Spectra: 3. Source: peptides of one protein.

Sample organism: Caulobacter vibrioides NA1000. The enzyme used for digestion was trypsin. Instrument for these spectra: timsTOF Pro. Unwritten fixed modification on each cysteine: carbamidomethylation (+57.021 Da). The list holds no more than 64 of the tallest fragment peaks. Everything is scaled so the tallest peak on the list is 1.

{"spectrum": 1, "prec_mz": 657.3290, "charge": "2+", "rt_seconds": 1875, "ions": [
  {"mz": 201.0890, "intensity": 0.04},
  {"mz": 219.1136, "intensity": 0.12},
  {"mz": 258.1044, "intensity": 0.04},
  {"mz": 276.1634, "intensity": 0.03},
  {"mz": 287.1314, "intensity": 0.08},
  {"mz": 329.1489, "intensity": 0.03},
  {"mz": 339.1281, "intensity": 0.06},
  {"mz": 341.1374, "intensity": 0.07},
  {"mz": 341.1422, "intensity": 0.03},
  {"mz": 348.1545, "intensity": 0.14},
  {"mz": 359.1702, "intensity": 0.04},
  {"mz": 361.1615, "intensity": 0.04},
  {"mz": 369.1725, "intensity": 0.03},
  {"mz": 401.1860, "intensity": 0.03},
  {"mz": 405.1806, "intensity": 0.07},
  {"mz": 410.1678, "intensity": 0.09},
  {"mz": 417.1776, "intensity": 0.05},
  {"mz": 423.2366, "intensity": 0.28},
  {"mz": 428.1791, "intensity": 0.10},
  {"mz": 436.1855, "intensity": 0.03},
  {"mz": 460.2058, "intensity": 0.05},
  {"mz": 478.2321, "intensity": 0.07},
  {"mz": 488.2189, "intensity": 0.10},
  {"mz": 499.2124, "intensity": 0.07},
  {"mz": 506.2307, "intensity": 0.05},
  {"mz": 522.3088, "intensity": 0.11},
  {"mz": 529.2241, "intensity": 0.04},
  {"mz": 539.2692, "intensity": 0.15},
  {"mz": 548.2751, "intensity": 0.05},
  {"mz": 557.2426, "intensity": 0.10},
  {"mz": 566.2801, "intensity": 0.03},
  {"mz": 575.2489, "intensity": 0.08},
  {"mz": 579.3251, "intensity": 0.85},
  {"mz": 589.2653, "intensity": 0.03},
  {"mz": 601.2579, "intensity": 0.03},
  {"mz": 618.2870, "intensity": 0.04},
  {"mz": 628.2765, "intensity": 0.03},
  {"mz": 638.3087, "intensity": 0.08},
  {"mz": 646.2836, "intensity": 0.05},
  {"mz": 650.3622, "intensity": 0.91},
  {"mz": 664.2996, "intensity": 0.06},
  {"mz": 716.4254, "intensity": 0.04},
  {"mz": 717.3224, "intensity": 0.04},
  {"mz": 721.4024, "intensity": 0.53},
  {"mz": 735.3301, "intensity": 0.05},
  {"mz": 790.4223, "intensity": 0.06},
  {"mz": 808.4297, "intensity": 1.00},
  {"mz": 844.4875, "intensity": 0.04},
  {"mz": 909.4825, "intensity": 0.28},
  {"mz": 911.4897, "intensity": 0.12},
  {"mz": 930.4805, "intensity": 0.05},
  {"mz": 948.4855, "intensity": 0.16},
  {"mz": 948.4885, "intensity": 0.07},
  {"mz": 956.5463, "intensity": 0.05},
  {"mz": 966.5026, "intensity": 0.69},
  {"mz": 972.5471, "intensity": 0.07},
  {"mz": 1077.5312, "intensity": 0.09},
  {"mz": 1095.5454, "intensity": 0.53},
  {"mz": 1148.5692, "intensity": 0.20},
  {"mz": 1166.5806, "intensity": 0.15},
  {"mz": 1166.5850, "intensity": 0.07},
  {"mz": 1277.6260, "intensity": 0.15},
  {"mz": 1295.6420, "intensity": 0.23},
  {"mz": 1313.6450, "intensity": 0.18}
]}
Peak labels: 201.0890 (AE internal); 219.1136 (b2); 276.1634 (y2); 348.1545 (b3); 405.1806 (b4); 423.2366 (y3); 478.2321 (a5); 488.2189 (b5-H2O); 506.2307 (b5); 522.3088 (y4); 539.2692 (y11-H2O++); 548.2751 (y11++); 575.2489 (b6-H2O); 579.3251 (y5); 646.2836 (b7-H2O); 650.3622 (y6); 664.2996 (b7); 717.3224 (b8-H2O); 721.4024 (y7); 735.3301 (b8); 790.4223 (y8-H2O); 808.4297 (y8); 909.4825 (y9); 948.4885 (y10-H2O); 966.5026 (y10); 1077.5312 (y11-H2O); 1095.5454 (y11); 1148.5692 (y12-H2O); 1166.5806 (y12); 1313.6450 (precursor)
Proposed peptide: FAEGTSAAGVFTR
How sure: 0.99

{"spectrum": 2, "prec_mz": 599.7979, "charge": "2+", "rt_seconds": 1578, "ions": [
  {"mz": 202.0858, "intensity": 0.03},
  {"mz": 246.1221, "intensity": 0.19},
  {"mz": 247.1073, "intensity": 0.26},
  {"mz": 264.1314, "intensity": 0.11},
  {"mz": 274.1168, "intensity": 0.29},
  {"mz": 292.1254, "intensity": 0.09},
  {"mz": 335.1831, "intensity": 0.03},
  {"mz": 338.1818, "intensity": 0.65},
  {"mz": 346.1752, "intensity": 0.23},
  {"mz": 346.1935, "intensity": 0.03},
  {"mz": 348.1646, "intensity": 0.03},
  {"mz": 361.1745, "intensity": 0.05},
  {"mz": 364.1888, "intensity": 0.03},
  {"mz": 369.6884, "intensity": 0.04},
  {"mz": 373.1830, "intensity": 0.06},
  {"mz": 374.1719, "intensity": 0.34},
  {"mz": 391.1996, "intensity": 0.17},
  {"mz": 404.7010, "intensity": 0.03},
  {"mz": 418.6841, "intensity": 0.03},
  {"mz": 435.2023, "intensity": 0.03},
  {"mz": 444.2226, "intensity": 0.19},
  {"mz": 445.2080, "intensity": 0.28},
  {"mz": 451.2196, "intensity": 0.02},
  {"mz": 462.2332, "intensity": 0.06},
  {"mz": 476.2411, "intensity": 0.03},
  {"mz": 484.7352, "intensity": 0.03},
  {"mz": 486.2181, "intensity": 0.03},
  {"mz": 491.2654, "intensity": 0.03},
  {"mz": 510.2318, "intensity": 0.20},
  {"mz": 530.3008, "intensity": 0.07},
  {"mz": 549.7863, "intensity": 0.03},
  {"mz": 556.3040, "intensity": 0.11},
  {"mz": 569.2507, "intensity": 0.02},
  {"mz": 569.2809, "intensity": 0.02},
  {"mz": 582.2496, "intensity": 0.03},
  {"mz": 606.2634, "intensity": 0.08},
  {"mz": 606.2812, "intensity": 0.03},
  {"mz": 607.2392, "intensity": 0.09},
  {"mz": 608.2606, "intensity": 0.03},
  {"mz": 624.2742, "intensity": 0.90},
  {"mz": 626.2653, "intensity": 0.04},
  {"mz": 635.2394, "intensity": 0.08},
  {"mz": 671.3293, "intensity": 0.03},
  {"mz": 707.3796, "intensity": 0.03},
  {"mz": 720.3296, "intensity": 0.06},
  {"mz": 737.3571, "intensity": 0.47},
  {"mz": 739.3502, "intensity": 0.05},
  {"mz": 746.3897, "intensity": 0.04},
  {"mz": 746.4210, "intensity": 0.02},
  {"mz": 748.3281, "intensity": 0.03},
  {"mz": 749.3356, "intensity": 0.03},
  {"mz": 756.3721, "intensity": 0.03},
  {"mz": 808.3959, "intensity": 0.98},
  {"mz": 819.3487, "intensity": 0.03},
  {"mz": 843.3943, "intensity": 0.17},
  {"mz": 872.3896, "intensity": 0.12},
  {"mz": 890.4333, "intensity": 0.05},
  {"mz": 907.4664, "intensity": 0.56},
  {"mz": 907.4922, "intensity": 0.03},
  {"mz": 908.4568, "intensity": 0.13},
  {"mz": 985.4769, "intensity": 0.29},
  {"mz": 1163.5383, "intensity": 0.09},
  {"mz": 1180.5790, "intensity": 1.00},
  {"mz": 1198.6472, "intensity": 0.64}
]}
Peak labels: 264.1314 (a2); 274.1168 (b2-H2O); 292.1254 (b2); 338.1818 (y2); 373.1830 (b3-H2O); 374.1719 (b3-NH3); 391.1996 (b3); 404.7010 (y7++); 435.2023 (y3-H2O); 444.2226 (b4-H2O); 445.2080 (b4-NH3); 462.2332 (b4); 510.2318 (y4); 606.2634 (y5-H2O); 607.2392 (y5-NH3); 624.2742 (y5); 720.3296 (y6-NH3); 737.3571 (y6); 746.3897 (b7); 808.3959 (y7); 843.3943 (b8-H2O); 890.4333 (y8-NH3); 907.4664 (y8)
Proposed peptide: QYVAINGDYR
How sure: 0.99

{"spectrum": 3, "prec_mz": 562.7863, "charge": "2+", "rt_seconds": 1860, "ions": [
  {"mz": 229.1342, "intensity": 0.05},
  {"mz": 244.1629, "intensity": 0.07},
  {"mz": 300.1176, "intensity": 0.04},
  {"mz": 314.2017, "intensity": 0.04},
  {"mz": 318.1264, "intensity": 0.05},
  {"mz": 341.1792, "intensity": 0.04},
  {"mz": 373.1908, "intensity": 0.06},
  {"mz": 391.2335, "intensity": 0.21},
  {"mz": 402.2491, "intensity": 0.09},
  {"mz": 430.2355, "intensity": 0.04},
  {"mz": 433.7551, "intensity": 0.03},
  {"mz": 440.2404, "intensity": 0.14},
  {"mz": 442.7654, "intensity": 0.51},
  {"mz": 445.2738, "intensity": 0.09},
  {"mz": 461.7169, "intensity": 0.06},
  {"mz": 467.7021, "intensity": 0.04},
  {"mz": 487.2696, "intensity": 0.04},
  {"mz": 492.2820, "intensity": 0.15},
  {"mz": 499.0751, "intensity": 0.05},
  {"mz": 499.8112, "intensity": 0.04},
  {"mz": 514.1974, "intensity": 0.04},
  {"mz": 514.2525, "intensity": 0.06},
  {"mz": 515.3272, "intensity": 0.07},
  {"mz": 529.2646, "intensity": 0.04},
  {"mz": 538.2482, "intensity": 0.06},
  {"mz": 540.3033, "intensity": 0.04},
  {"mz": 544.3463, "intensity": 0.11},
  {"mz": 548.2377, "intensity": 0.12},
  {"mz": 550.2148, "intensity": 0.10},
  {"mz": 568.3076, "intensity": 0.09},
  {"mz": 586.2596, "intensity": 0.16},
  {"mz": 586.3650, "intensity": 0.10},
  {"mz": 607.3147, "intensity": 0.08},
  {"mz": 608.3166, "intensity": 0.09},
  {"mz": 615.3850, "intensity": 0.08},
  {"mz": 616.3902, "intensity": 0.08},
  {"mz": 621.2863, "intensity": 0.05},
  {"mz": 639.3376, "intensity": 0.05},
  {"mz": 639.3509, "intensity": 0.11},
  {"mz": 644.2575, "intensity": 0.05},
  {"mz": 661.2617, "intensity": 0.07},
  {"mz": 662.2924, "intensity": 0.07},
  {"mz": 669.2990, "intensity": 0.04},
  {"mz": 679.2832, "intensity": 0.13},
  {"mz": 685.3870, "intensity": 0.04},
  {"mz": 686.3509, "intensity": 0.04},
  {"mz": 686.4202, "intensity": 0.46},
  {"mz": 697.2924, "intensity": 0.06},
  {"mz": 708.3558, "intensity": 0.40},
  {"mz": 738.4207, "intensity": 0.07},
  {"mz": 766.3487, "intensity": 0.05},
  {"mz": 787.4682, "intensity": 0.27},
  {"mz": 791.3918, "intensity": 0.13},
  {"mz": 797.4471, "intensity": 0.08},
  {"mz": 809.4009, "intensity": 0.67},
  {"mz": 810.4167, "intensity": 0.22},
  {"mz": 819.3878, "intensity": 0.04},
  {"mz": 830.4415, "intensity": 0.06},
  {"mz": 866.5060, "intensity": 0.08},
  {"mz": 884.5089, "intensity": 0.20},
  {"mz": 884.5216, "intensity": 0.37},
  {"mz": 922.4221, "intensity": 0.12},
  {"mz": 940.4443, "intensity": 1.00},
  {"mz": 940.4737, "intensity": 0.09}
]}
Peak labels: 244.1629 (y2); 391.2335 (y3); 461.7169 (y8-H2O++); 492.2820 (y4); 708.3558 (y6); 791.3918 (y7-H2O); 809.4009 (y7); 940.4443 (y8)
Proposed peptide: AIMTTDTFPK
How sure: 0.99
Looks chimeric with: AGLPTAAVQAVK, 2+, precursor 563.33. Ions: 445.2738 (y4); 544.3463 (y5); 615.3850 (y6); 686.4202 (y7); 787.4682 (y8); 884.5216 (y9)

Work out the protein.
Arginine biosynthesis bifunctional protein ArgJ (argJ, Q9A3Y4).

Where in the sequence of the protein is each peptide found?
FAEGTSAAGVFTR (34-46), AIMTTDTFPK (148-157), QYVAINGDYR (393-402).

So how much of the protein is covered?
33 of 403 residues covered (8%).